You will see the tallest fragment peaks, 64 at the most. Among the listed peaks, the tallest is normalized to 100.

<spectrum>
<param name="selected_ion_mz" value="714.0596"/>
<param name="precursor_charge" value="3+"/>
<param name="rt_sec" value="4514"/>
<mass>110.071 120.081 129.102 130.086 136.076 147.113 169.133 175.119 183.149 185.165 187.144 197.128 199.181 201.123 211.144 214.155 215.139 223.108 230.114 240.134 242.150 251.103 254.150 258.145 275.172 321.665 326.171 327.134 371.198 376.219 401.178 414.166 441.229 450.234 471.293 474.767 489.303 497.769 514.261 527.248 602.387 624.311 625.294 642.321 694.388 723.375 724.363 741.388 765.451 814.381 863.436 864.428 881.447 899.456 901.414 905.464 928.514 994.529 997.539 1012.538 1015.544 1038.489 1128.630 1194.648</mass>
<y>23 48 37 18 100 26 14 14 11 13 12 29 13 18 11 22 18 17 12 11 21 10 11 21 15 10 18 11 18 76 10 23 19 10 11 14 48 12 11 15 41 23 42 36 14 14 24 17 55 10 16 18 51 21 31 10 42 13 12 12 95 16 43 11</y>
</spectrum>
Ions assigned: y1-H2O at 129.102; y1-NH3 at 130.086; Imm-Y at 136.076; y1 at 147.113; internal LT-CO at 187.144; internal LT-H2O at 197.128; internal LS at 201.123; a2 at 214.155; internal LT at 215.139; internal SY-CO at 223.108; internal TQ at 230.114; b2 at 242.150; internal SY at 251.103; y2-NH3 at 258.145; y2 at 275.172; b3-NH3 at 326.171; internal YY at 327.134; y3 at 376.219; internal TGNQ at 401.178; internal SYY at 414.166; y4-H2O at 471.293; y4 at 489.303; b5 at 514.261; internal LSYY at 527.248; y5 at 602.387; b6-H2O at 624.311; b6-NH3 at 625.294; b6 at 642.321; b7-H2O at 723.375; b7-NH3 at 724.363; b7 at 741.388; y6 at 765.451; b9-H2O at 881.447; b9 at 899.456; y7 at 928.514; b10-H2O at 994.529; y8-H2O at 997.539; b10 at 1012.538; y8 at 1015.544; y9 at 1128.630; b12-H2O at 1194.648
Peptide matches: {"QLTGNQVGTLLSYYLLTQK": "very high, 99%"}
PTMs: none
Elemental formula: C97H158N24O30
Mass error: -0.3 ppm
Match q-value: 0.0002

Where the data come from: Proteins were subjected to digestion with trypsin. MS instrument: Orbitrap Exploris 480 | fragmentation: HCD.